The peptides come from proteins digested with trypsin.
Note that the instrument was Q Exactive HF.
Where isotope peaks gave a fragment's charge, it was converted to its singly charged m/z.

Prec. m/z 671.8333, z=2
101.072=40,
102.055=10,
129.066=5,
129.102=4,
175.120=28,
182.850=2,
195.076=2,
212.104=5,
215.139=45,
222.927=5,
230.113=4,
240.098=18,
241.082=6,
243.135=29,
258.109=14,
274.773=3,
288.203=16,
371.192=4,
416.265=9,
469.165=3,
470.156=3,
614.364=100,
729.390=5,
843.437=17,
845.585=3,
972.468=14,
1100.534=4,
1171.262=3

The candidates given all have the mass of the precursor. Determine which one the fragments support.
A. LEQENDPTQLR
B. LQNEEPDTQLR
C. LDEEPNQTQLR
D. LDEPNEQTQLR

A
The number of matched b and y ions is 10 for A, 4 for B, 3 for C and 3 for D.

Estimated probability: 0.99
Explained peaks: 175.12 y1, 288.20 y2, 416.27 y3, 614.36 y5, 729.39 y6, 843.44 y7, 972.47 y8, 1100.53 y9, 243.14 b2, 371.19 b3, 215.14 a2, 212.10 int TQ-H2O, 230.11 int TQ, 240.10 int EQ-H2O, 258.11 int EQ, 101.07 Q immonium, 102.06 E immonium